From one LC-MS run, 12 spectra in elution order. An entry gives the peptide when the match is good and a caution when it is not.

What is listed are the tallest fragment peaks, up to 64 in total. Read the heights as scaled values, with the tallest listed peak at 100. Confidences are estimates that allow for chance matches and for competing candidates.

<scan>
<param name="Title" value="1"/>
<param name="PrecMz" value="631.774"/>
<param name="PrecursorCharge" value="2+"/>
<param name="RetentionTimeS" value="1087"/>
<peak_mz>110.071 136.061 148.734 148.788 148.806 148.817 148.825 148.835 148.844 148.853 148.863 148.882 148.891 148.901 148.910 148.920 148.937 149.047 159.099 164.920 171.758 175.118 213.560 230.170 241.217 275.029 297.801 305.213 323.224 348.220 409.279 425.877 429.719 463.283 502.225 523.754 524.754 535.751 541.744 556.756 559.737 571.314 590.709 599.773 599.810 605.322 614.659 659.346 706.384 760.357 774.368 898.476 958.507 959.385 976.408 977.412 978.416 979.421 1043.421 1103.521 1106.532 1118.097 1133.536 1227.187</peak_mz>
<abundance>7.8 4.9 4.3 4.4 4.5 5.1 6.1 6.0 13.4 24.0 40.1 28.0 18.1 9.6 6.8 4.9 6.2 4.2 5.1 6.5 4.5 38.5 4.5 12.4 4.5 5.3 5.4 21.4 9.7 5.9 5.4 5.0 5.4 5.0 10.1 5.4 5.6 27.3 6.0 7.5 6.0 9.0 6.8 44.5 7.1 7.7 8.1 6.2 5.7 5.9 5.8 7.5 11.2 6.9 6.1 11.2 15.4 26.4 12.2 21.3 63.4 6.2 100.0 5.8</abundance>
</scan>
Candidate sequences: no confident match

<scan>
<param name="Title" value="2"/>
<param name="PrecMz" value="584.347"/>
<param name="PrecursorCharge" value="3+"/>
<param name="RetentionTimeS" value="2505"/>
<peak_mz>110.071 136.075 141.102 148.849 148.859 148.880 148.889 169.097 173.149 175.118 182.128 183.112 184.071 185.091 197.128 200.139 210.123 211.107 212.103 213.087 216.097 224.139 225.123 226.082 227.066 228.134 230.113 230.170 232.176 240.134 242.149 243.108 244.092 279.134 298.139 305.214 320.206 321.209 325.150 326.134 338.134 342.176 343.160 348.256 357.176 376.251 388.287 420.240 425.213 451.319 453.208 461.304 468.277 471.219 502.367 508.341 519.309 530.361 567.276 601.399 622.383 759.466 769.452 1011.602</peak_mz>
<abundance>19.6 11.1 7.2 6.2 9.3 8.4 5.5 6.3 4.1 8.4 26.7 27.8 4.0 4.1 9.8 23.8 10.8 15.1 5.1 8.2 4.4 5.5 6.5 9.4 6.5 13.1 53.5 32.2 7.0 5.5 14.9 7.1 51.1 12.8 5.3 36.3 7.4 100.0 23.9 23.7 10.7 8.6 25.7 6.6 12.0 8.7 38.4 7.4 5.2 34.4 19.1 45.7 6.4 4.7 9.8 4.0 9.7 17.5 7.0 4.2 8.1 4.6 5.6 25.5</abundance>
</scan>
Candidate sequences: not identified

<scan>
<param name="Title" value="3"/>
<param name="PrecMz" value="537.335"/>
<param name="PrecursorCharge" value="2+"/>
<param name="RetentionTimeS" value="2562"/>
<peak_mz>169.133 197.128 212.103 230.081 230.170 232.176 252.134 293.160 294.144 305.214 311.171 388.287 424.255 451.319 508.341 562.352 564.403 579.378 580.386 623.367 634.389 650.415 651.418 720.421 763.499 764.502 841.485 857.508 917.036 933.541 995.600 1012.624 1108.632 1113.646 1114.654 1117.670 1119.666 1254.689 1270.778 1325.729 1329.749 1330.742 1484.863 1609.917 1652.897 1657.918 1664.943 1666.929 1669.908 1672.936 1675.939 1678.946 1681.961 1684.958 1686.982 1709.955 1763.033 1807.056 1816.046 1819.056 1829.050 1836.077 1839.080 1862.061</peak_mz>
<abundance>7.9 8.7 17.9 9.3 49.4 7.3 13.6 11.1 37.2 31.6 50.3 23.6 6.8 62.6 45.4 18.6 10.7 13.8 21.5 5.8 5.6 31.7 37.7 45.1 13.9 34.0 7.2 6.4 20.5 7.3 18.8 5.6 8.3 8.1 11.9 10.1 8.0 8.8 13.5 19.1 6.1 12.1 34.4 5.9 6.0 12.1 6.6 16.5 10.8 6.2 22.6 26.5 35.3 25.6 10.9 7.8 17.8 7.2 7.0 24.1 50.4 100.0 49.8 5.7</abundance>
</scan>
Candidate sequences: not identified

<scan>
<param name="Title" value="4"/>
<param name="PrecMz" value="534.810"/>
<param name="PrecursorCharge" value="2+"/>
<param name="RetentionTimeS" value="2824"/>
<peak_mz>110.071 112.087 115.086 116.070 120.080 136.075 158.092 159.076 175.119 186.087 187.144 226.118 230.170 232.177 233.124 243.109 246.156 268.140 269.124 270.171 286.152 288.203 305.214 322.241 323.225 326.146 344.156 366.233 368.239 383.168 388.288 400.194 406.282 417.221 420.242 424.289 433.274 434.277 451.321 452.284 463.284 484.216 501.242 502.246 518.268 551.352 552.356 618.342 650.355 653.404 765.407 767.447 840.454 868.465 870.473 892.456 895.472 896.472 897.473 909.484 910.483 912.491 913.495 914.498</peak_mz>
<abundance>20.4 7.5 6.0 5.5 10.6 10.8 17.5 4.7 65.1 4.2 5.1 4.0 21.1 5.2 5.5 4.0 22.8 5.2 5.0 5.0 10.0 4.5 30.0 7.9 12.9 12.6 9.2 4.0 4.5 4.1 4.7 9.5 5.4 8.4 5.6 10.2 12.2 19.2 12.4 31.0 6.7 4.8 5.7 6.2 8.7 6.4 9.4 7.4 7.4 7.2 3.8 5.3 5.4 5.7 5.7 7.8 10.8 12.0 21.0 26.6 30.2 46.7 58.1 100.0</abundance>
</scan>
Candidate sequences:
1) (+304.21)-FVTGGQR, 55%
Fragment ions: 175.12: y1 | 417.22: y4 | 518.27: y5 | 452.28: b1 | 551.35: b2 | 158.09: y1-NH3 | 286.15: y2-NH3 | 400.19: y4-NH3 | 501.24: y5-NH3 | 424.29: a1 | 243.11: GGQ internal | 344.16: TGGQ internal | 112.09: imm R-NH3 | 120.08: imm F | 305.21: whole tag

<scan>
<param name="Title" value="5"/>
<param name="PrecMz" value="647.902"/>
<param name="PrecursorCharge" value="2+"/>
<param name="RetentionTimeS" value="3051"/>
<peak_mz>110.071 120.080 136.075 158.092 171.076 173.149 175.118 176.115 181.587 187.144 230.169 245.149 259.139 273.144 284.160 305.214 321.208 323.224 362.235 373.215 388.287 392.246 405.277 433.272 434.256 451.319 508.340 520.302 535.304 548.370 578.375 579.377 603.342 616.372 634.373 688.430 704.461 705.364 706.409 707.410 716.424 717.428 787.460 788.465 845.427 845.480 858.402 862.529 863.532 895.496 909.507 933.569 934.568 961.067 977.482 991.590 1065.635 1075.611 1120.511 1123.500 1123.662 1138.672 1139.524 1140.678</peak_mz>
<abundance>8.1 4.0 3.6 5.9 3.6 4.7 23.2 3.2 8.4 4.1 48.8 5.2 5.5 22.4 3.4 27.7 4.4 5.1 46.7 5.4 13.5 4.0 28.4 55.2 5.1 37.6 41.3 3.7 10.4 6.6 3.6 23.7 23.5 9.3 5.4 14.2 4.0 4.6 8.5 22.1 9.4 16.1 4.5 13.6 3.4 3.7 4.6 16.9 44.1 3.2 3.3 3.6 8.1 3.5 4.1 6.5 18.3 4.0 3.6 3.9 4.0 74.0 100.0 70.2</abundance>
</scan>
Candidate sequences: none found

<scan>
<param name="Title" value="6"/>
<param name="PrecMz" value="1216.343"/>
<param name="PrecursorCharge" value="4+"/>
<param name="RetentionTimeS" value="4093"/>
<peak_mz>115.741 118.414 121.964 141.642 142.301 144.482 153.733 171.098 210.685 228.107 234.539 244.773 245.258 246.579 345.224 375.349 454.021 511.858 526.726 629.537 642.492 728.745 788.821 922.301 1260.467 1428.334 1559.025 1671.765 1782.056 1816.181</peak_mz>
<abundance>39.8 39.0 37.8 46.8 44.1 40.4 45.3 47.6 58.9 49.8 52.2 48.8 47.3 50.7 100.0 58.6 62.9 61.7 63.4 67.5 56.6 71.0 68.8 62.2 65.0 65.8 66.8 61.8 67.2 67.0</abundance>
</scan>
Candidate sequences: no reliable match

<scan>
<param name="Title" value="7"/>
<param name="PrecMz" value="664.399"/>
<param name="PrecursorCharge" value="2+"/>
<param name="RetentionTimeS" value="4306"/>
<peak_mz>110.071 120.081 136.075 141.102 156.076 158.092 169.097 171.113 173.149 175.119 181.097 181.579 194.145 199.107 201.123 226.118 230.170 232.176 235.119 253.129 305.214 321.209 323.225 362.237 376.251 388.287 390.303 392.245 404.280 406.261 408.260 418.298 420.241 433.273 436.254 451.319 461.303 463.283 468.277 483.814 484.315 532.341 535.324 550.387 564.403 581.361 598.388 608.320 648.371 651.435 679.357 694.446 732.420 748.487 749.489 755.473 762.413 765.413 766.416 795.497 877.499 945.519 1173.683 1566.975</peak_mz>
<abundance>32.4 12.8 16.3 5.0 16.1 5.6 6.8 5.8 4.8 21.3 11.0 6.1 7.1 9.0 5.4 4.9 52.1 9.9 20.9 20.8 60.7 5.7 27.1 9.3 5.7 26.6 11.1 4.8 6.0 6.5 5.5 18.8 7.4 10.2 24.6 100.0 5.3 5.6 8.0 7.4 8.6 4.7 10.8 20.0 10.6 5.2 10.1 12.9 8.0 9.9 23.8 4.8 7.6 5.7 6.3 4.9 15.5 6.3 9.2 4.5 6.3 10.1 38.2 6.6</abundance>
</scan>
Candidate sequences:
1) (+304.21)-SAAPM(+15.99)VK(+304.21), 40%
Fragment ions: 451.32: y1 | 550.39: y2 | 392.25: b1 | 463.28: b2 | 305.21: whole tag

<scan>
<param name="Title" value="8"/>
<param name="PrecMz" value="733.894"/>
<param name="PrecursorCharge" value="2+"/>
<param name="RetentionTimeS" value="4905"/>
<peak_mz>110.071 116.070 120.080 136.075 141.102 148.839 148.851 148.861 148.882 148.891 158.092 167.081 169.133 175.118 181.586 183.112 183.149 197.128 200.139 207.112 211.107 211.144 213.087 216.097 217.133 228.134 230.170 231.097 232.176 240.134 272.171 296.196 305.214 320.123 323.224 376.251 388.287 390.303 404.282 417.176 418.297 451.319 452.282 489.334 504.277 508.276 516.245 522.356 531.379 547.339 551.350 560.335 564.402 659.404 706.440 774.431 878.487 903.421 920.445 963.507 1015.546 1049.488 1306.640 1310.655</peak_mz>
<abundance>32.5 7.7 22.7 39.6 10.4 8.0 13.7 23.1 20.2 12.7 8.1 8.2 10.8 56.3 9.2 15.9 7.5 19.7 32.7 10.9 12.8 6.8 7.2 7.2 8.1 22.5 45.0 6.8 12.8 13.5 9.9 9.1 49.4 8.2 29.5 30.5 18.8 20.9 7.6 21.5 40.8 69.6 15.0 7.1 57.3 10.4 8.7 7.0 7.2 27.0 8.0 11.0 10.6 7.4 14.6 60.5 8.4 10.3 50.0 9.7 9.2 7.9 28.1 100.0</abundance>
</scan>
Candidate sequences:
1) (+304.21)-LEPFGDVTER, 60%
Fragment ions: 175.12: y1 | 504.28: y4 | 920.45: y8 | 1049.49: y9 | 418.30: b1 | 547.34: b2 | 963.51: b6 | 158.09: y1-NH3 | 903.42: y8-NH3 | 516.25: y9-H2O^2 | 390.30: a1 | 320.12: FGD internal | 417.18: PFGD internal | 120.08: imm F | 305.21: whole tag

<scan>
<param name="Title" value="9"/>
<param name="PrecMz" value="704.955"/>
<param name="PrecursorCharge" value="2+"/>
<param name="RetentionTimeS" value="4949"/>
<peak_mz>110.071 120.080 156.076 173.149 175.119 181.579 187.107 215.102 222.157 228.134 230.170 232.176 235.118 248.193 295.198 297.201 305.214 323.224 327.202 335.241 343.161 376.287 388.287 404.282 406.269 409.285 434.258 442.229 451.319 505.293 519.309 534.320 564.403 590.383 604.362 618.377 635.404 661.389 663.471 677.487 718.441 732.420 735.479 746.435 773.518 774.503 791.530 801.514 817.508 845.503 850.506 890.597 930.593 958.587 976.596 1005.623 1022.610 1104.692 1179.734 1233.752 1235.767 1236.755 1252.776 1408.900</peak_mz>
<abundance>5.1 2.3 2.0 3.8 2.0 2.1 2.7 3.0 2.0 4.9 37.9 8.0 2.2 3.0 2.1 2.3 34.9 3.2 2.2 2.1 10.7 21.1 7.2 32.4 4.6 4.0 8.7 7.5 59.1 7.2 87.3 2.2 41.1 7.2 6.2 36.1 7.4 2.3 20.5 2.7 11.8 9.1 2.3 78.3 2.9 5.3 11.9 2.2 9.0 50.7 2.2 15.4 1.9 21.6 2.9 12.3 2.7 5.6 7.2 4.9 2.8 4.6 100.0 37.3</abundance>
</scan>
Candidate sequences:
1) (+304.21)-VDVQVLK(+304.21), 90%
Backbone bonds with an ion: 6 of 6
Fragment ions: 451.32: y1 | 564.40: y2 | 663.47: y3 | 791.53: y4 | 890.60: y5 | 1005.62: y6 | 404.28: b1 | 519.31: b2 | 618.38: b3 | 746.44: b4 | 845.50: b5 | 958.59: b6 | 773.52: y4-H2O | 774.50: y4-NH3 | 376.29: a1 | 590.38: a3 | 718.44: a4 | 817.51: a5 | 930.59: a6 | 1408.90: precursor | 187.11: DV-CO internal | 215.10: DV internal | 228.13: VQ internal | 327.20: VQV internal | 343.16: DVQ internal | 442.23: DVQV internal | 305.21: whole tag

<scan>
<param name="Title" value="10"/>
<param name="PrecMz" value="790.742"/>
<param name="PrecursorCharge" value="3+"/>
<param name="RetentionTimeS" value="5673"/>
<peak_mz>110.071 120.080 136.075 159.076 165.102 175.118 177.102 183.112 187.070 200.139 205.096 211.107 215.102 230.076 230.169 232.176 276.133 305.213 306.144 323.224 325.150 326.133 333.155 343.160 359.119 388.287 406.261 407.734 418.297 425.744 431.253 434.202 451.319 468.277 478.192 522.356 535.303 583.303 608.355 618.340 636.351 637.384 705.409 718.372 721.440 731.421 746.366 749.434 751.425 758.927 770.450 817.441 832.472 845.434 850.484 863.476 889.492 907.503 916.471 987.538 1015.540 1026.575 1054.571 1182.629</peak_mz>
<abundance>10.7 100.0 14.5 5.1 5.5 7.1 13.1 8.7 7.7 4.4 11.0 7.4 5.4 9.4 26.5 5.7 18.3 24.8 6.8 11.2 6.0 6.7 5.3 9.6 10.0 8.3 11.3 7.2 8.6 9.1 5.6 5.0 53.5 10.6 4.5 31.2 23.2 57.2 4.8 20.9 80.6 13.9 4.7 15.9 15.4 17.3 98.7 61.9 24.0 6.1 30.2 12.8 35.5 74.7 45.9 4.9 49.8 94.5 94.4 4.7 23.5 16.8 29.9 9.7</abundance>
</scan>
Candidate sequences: none found

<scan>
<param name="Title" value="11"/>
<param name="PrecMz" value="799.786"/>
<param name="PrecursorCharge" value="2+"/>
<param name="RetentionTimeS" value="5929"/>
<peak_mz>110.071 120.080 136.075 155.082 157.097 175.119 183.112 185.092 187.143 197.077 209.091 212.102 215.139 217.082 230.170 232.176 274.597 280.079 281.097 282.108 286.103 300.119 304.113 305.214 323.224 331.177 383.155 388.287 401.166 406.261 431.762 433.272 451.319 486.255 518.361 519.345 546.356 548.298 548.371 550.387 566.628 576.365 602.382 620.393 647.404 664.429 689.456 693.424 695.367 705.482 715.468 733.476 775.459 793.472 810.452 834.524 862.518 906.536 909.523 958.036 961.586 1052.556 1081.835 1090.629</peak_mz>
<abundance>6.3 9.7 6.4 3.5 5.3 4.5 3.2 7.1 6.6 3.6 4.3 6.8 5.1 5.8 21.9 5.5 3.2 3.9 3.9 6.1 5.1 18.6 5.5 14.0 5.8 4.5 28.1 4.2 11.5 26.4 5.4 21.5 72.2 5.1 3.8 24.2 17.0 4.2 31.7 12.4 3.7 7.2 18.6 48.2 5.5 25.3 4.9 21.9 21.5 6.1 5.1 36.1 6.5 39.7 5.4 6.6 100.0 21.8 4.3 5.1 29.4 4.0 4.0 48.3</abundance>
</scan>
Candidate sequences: no reliable match

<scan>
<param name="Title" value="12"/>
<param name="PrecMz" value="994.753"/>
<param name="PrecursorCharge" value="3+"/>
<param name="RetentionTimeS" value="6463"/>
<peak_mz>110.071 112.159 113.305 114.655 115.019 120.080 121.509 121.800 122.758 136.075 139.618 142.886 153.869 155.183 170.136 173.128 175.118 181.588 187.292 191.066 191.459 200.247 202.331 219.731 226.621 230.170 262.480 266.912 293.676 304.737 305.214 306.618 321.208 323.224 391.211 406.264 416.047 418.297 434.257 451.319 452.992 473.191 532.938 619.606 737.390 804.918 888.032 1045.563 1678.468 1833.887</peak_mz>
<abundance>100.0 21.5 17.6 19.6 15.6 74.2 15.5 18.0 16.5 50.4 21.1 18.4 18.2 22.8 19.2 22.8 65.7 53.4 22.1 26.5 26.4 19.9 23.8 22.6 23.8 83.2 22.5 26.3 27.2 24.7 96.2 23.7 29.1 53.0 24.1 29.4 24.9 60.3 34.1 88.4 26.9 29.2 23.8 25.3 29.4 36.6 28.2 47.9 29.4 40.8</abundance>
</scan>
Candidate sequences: no reliable match

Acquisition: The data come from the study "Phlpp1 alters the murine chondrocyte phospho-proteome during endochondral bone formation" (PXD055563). The sample material stems from Mus musculus. The digesting enzyme was trypsin. Instrument | Orbitrap Fusion Lumos.